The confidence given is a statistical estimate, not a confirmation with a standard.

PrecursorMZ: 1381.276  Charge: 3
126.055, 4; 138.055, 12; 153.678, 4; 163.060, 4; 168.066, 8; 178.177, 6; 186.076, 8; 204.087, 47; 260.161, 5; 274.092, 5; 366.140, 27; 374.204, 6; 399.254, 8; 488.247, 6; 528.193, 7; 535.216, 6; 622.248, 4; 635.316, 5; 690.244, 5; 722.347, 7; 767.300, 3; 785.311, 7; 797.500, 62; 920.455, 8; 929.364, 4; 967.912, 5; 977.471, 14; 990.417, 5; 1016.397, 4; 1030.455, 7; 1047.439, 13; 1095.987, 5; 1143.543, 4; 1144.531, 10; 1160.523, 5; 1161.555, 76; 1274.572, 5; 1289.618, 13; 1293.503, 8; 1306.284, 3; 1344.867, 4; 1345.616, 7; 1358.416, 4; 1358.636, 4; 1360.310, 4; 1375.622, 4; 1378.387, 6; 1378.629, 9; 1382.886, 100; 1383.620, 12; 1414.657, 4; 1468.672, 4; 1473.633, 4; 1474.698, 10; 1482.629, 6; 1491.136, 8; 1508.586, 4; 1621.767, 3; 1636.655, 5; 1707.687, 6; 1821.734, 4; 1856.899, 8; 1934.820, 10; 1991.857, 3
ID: YNQESYGSSGGYSQQANLGPTSDEFGQQPSGPTSFNNQI - 0.99
Modified residues: none
Molecular formula: C176H253N49O68
Theoretical neutral mass: 4140.7846 Da
Bonds covered: 23 of 38
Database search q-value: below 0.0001
Protein: Synaptoporin (Synpr, Q8BGN8)
Organism: Mus musculus
Measured neutral mass: 4140.806 Da
Identified fragments: 260.161 is y2 +QI | 374.204 is y3 +N | 488.247 is y4 +N | 635.316 is y5 +F | 722.347 is y6 +S | 920.455 is y8 +PT | 977.471 is y9 +G | 1161.555 is y11 +PS | 1289.618 is y12 +Q | 1474.698 is y14 +GQ | 1621.767 is y15 +F | 535.216 is b4 | 622.248 is b5 +S | 785.311 is b6 +Y | 929.364 is b8 +GS | 1016.397 is b9 +S | 1293.503 is b12 +GGY | 1508.586 is b14 +SQ | 1636.655 is b15 +Q | 1707.687 is b16 +A | 1821.734 is b17 +N | 1934.820 is b18 +L | 1991.857 is b19 +G | 1143.543 is y11-H2O | 1144.531 is y11-NH3 | 767.300 is b6-H2O

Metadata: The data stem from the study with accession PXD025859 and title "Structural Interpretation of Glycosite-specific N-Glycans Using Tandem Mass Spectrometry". The sample: organism: Mus musculus; material: brain; treatment: untreated; extract: MAX glycopeptide enrichment. Enzyme used for proteolysis: trypsin. Acquisition details: instrument Orbitrap Fusion Lumos, fragmentation HCD.